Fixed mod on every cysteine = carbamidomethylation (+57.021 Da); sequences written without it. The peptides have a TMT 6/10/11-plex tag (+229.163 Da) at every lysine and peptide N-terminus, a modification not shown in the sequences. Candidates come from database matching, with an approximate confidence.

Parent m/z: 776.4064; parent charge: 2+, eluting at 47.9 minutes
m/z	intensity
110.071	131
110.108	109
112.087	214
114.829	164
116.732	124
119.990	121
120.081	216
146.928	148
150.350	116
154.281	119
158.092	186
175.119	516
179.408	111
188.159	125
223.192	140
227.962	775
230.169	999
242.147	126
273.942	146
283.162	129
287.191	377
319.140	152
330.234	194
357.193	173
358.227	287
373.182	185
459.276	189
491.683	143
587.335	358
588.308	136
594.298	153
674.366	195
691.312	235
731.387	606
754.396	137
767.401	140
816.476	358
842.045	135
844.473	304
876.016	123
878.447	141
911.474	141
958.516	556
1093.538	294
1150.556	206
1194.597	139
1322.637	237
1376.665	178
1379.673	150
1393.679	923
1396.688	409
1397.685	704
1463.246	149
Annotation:
- y1 +R, 175.119
- y5, 594.298
- y8 +GIN, 878.447
- y10 +QS, 1093.538
- b1 +G, 287.191
- b2 +A, 358.227
- b3 +T, 459.276
- b4 +Q, 587.335
- b5 +S, 674.366
- b6 +G, 731.387
- b7 +I, 844.473
- b8 +N, 958.516
- y1-NH3, 158.092
- y3-NH3, 373.182
- y6-NH3, 691.312
- a2, 330.234
- a7, 816.476
- precursor-H2O 2+, 767.401
- int(NFG), 319.140
- imm. R-NH3, 112.087
- imm. F, 120.081
- tag ion, 230.169
ID: GATQSGINFGNTR, high
Molecular formula: C62[13C]4H107N20[15N]O22 | Monoisotopic mass: 1550.8004 Da | Precursor mass error: -1.4 ppm | Share of listed intensity explained: 51% | Backbone bonds with an ion: 9 of 12 | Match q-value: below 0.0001 | Species: Drosophila melanogaster | Precursor neutral mass: 1550.798 Da | Residues the ladder does not order: F9-T12

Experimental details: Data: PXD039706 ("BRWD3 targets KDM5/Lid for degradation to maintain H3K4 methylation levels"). The sample was sourced from Drosophila melanogaster. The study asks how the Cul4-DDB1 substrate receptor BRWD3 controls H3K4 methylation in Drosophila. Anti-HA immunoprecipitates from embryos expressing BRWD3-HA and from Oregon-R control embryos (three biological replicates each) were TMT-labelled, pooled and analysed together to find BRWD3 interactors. The sample: material: embryos; time: 18-24 h after egg laying; extract: anti-HA immunoprecipitation; mixed conditions: BRWD3-HA IP and Oregon-R control IP, 3 replicates each. Enzymatic digestion was performed using trypsin. Spectra were recorded on Orbitrap Fusion using HCD fragmentation.